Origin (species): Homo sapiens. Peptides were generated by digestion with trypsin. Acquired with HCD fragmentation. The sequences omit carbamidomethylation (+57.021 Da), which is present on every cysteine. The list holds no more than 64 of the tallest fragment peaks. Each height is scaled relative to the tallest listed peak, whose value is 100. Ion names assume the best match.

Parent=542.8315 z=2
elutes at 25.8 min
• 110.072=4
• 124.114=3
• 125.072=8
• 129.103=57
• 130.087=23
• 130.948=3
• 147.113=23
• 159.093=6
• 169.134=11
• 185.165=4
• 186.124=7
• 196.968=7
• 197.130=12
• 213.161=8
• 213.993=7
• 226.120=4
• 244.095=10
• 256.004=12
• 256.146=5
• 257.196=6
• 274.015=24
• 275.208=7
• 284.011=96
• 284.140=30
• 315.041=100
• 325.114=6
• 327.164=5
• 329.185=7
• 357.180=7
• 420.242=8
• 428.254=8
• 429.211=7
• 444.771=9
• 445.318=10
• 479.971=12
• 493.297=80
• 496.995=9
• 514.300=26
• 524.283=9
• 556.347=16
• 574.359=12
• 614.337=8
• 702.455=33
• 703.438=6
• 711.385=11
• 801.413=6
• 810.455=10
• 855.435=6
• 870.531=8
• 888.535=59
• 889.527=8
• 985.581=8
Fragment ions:
- 129.103: y1-H2O
- 130.087: y1-NH3
- 147.113: y1
- 159.093: immonium W
- 169.134: a2
- 197.130: b2
- 257.196: y2-H2O
- 275.208: y2
- 428.254: internal-KEGI
- 444.771: y7++
- 445.318: y4
- 493.297: y8++
- 556.347: y5-H2O
- 574.359: y5
- 702.455: y6
- 711.385: internal-PWKEGI
- 810.455: b7
- 870.531: y7-H2O
- 888.535: y7
- 985.581: y8
Ranking:
1) VPWKEGIKK: 99%
Chemical formula: C52H85N13O12; Calculated mass: 1083.6441 Da; Precursor mass error: +4.0 ppm; Cleavages seen: 7 of 8; Source protein: dTDP-D-glucose 4,6-dehydratase (TGDS, O95455); Species: Homo sapiens; Observed mass: 1083.648 Da; Residues the ladder does not order: G6-I7